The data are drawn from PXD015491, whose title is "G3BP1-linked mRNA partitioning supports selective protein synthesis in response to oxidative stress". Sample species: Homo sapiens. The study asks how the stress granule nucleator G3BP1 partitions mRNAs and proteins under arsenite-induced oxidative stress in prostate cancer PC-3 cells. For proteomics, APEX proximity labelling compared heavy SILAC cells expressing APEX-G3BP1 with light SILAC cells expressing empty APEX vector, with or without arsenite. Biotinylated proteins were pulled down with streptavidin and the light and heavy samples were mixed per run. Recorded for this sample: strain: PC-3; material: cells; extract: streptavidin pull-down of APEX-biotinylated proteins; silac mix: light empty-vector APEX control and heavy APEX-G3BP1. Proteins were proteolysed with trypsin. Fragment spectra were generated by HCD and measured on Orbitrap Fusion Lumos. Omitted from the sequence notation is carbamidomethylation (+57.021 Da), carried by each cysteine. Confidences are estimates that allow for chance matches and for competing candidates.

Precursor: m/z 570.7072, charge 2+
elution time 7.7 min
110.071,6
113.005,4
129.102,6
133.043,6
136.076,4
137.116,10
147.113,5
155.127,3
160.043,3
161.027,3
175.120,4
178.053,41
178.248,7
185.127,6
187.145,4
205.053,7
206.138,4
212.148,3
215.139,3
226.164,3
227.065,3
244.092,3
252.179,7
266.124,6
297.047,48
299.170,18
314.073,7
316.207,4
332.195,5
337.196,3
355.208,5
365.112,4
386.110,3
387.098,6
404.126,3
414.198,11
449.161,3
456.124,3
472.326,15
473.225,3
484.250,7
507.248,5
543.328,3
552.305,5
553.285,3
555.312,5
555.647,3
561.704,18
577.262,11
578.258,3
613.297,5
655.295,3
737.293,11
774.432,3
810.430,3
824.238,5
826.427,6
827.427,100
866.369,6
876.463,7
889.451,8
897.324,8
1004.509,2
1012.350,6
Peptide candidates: {"QDCCYDNR[+10.0083]": "99%"}
Elemental formula: C36[13C]6H63N11[15N]4O18S2 | Monoisotopic mass: 1139.4000 Da | Precursor mass error: -0.1 ppm | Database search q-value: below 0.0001 | From protein: 2'-5'-oligoadenylate synthase-like protein (OASL, Q15646) | Position in protein: 332-339 | Protein's organism: Homo sapiens
Peak labels: y1 +R[+10.0083] = 185.127, y2 +N = 299.170, y3 +D = 414.198, y4 +Y = 577.262, y5 +C = 737.293, y6 +C = 897.324, y6(2+) = 449.161, y7 +D = 1012.350, b2 +QD = 244.092, b3 +C = 404.126, b2-NH3 = 227.065, b3-H2O = 386.110, b3-NH3 = 387.098, b6-H2O = 824.238, prec-H2O(2+) = 561.704, imm C(cam) = 133.043, imm Y = 136.076